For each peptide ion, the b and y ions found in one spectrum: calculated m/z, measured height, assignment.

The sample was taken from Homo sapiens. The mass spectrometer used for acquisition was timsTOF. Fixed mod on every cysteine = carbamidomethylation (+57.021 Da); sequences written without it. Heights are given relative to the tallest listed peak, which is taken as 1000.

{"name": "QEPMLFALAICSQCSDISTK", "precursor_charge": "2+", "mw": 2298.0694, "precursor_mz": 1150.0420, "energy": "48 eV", "ms2": {"335.193": [1000, "y3"], "486.202": [548, "b4"], "599.286": [381, "b5"], "650.336": [399, "y6"], "746.354": [387, "b6"], "810.366": [351, "y7"], "817.391": [250, "b7"], "930.475": [333, "b8"], "938.425": [173, "y8"], "1001.512": [327, "b9"], "1025.457": [196, "y9"], "1114.597": [369, "b10"], "1185.487": [280, "y10"], "1298.572": [196, "y11"], "1369.609": [274, "y12"], "1482.693": [494, "y13"], "1553.730": [256, "y14"]}}

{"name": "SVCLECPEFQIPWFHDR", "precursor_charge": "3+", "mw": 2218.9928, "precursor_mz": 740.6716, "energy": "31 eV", "ms2": {"347.138": [750, "b3"], "427.205": [654, "y3"], "429.206": [662, "y6(2+)"], "460.222": [765, "b4"], "485.748": [691, "y7(2+)"], "549.778": [816, "y8(2+)"], "589.265": [581, "b5"], "736.359": [1000, "y11(2+)"], "749.296": [294, "b6"], "816.375": [662, "y12(2+)"], "857.405": [515, "y6"], "880.896": [706, "y13(2+)"], "937.438": [647, "y14(2+)"], "970.489": [287, "y7"], "975.391": [669, "b8"], "1017.453": [544, "y15(2+)"], "1098.548": [279, "y8"], "1122.459": [272, "b9"], "1250.518": [287, "b10"]}}

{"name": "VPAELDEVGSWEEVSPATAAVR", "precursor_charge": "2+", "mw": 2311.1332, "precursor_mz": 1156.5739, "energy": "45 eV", "ms2": {"345.224": [760, "y3"], "416.262": [880, "y4"], "510.292": [380, "b5"], "685.399": [300, "y7"], "754.362": [250, "b7"], "772.431": [600, "y8"], "853.430": [700, "b8"], "910.452": [440, "b9"], "1000.542": [850, "y10"], "1129.585": [1000, "y11"], "1312.606": [540, "b12"], "1459.718": [430, "y14"]}}

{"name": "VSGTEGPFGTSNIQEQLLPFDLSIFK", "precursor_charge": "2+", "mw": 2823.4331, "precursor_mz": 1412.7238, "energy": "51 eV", "ms2": {"494.297": [311, "y4"], "607.381": [576, "y5"], "722.408": [311, "y6"], "775.362": [1000, "b8"], "966.529": [519, "y8"], "1079.614": [330, "y9"], "1134.506": [708, "b12"], "1192.698": [509, "y10"], "1449.799": [368, "y12"]}}

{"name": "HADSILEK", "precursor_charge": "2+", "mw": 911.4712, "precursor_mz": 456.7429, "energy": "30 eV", "ms2": {"276.155": [318, "y2"], "324.130": [351, "b3"], "389.239": [624, "y3"], "411.162": [777, "b4"], "502.324": [190, "y4"], "524.246": [1000, "b5"], "589.356": [542, "y5"], "637.330": [864, "b6"], "704.383": [446, "y6"], "766.373": [331, "b7"], "775.420": [326, "y7"]}}

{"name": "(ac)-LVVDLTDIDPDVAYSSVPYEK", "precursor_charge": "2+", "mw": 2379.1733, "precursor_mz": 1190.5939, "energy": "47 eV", "ms2": {"255.170": [341, "b2"], "469.266": [291, "b4"], "536.271": [1000, "y4"], "582.350": [504, "b5"], "635.340": [396, "y5"], "683.397": [491, "b6"], "722.372": [304, "y6"], "798.424": [168, "b7"], "809.404": [427, "y7"], "911.508": [455, "b8"], "972.467": [150, "y8"], "1026.535": [264, "b9"], "1043.504": [227, "y9"], "1257.600": [164, "y11"], "1337.683": [177, "b12"], "1354.652": [136, "y12"], "1469.679": [114, "y13"], "1582.764": [218, "y14"]}}

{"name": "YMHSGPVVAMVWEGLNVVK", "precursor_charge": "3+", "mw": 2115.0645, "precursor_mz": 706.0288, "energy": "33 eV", "ms2": {"246.181": [32, "y2"], "315.203": [33, "y6(2+)"], "337.142": [46, "b6(2+)"], "345.250": [58, "y3"], "386.676": [23, "b7(2+)"], "432.170": [72, "b3"], "436.210": [146, "b8(2+)"], "459.293": [56, "y4"], "471.729": [435, "b9(2+)"], "472.764": [217, "y8(2+)"], "519.202": [43, "b4"], "522.298": [153, "y9(2+)"], "537.249": [196, "b10(2+)"], "572.377": [54, "y5"], "576.224": [66, "b5"], "586.783": [109, "b11(2+)"], "587.818": [42, "y10(2+)"], "623.337": [49, "y11(2+)"], "629.398": [716, "y6"], "672.871": [45, "y12(2+)"], "673.276": [27, "b6"], "679.823": [69, "b12(2+)"], "744.344": [22, "b13(2+)"], "758.441": [573, "y7"], "770.931": [36, "y14(2+)"], "772.345": [287, "b7"], "772.855": [28, "b14(2+)"], "799.442": [31, "y15(2+)"], "829.397": [95, "b15(2+)"], "871.413": [237, "b8"], "886.418": [29, "b16(2+)"], "911.488": [39, "y17(2+)"], "935.953": [44, "b17(2+)"], "942.450": [532, "b9"], "944.520": [1000, "y8"], "985.487": [18, "b18(2+)"], "1043.588": [293, "y9"], "1073.491": [333, "b10"], "1172.559": [208, "b11"], "1174.629": [71, "y10"], "1245.666": [59, "y11"], "1344.734": [32, "y12"], "1358.638": [13, "b12"]}}

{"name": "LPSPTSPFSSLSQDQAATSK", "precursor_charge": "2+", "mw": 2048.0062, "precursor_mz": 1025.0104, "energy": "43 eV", "ms2": {"234.145": [1000, "y2"], "406.230": [664, "y4"], "583.309": [153, "b6"], "605.325": [436, "y6"], "720.352": [287, "y7"], "914.462": [168, "b9"], "1114.578": [243, "b11"], "1135.559": [282, "y11"], "1222.591": [267, "y12"]}}

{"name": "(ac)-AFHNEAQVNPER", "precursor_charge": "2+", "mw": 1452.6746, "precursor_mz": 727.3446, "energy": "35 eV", "ms2": {"398.182": [382, "b3"], "401.214": [405, "y3"], "512.225": [642, "b4"], "515.257": [908, "y4"], "614.326": [399, "y5"], "641.268": [1000, "b5"], "712.305": [439, "b6"], "742.384": [277, "y6"], "813.421": [335, "y7"], "840.363": [387, "b7"], "939.432": [422, "b8"], "942.464": [393, "y8"], "1053.475": [376, "b9"], "1056.507": [277, "y9"], "1193.566": [237, "y10"]}}

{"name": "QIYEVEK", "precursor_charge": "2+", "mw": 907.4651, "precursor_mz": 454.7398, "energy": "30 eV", "ms2": {"276.155": [373, "y2"], "375.224": [651, "y3"], "504.266": [213, "y4"], "534.256": [160, "b4"], "633.324": [206, "b5"], "667.330": [1000, "y5"], "762.367": [98, "b6"], "780.414": [146, "y6"]}}

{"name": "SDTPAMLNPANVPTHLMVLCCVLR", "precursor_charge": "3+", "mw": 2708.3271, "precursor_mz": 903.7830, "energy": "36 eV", "ms2": {"203.066": [357, "b2"], "288.203": [220, "y2"], "304.114": [293, "b3"], "472.204": [353, "b5"], "603.244": [267, "b6"], "707.333": [147, "y5"], "716.328": [180, "b7"], "749.888": [390, "y12(2+)"], "799.422": [260, "y13(2+)"], "820.417": [193, "y6"], "830.371": [377, "b8"], "830.412": [173, "b16(2+)"], "891.962": [343, "y15(2+)"], "895.932": [320, "b17(2+)"], "919.485": [297, "y7"], "927.424": [157, "b9"], "940.489": [1000, "y16(2+)"], "945.466": [213, "b18(2+)"], "997.510": [490, "y17(2+)"], "998.461": [300, "b10"], "1002.008": [320, "b19(2+)"], "1054.052": [493, "y18(2+)"], "1082.023": [207, "b20(2+)"], "1119.573": [263, "y19(2+)"], "1155.091": [180, "y20(2+)"], "1203.617": [733, "y21(2+)"], "1254.141": [223, "y22(2+)"]}}

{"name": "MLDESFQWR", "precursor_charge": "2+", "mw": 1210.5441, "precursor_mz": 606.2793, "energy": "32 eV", "ms2": {"245.132": [516, "b2"], "360.159": [631, "b3"], "361.198": [754, "y2"], "489.201": [277, "b4"], "489.257": [408, "y3"], "576.233": [346, "b5"], "636.325": [769, "y4"], "723.357": [923, "y5"], "852.400": [1000, "y6"], "967.427": [723, "y7"], "1080.511": [516, "y8"]}}

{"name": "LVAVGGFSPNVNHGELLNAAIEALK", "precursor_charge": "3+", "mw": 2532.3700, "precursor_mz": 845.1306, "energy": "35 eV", "ms2": {"213.160": [266, "b2"], "284.197": [605, "b3"], "383.265": [504, "b4"], "440.287": [266, "b5"], "460.277": [271, "y4"], "497.308": [500, "b6"], "573.361": [367, "y5"], "644.377": [188, "b7"], "644.398": [349, "y6"], "715.435": [610, "y7"], "731.409": [372, "b8"], "739.873": [404, "b15(2+)"], "796.415": [835, "b16(2+)"], "829.478": [729, "y8"], "852.957": [349, "b17(2+)"], "901.992": [385, "y17(2+)"], "942.562": [344, "y9"], "945.497": [243, "b19(2+)"], "945.508": [463, "y18(2+)"], "1019.042": [385, "y19(2+)"], "1047.553": [459, "y20(2+)"], "1055.646": [229, "y10"], "1076.063": [1000, "y21(2+)"], "1125.598": [239, "y22(2+)"], "1161.116": [459, "y23(2+)"], "1210.650": [193, "y24(2+)"], "1241.710": [170, "y12"]}}